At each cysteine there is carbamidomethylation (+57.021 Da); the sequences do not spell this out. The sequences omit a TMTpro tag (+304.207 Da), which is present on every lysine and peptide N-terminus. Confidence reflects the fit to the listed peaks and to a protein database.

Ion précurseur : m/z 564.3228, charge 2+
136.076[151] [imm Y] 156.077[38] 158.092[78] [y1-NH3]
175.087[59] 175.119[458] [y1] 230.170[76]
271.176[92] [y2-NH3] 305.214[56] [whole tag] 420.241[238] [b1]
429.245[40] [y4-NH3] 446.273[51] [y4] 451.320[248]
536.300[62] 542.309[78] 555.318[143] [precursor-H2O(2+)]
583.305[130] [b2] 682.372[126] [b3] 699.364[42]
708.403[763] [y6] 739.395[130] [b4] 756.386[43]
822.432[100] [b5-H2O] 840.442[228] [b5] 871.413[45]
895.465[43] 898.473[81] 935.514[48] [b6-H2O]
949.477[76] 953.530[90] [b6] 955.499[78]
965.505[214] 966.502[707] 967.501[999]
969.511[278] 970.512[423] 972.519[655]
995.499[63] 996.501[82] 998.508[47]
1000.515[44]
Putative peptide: DYVGTLR (confidence 99%)
Modifications: only the fixed ones
Theoretical neutral mass: 1126.6307 Da
Matched intensity: 39%
Bonds covered: 6 of 6
Taxon: Mus musculus
Residues the ladder does not order: none

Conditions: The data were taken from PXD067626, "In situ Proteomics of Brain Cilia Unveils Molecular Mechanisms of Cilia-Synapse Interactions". Species sampled: Mus musculus. Sample details: extract: streptavidin-enriched biotinylated proteins; fraction: fraction 4. enzyme=trypsin. Method used for fragmentation: HCD.